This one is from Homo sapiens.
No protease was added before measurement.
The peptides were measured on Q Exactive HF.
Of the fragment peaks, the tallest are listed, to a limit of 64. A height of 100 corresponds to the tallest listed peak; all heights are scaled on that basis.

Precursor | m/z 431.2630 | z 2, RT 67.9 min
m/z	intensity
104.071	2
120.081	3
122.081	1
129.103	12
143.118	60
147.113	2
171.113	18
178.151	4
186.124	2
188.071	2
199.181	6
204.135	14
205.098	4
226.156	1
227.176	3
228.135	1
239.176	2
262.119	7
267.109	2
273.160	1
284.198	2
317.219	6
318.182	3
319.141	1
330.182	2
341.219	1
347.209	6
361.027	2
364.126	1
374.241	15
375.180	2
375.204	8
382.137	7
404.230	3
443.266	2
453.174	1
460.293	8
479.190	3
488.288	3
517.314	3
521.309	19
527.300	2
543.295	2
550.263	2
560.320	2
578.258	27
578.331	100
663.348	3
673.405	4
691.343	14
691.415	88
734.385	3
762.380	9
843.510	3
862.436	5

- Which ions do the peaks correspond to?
  * 147.11 = y1 +K
* 204.14 = y2 +G
* 317.22 = y3 +L
* 374.24 = y4 +G
* 521.31 = y5 +F
* 578.33 = y6 +G
* 691.42 = y7 +L
* 171.11 = b2 +GL
* 284.20 = b3 +L
* 341.22 = b4 +G
* 488.29 = b5 +F
* 129.10 = y1-H2O
* 186.12 = y2-H2O
* 527.30 = b6-H2O
* 143.12 = a2
* 460.29 = a5
* 199.18 = int(LL-CO)
* 205.10 = int(GF)
* 227.18 = int(LL)
* 228.14 = int(GLG)
* 262.12 = int(GFG)
* 318.18 = int(LGF)
* 375.20 = int(LGFG)
* 120.08 = immonium F

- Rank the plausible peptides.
  GLLGFGLGK, 99%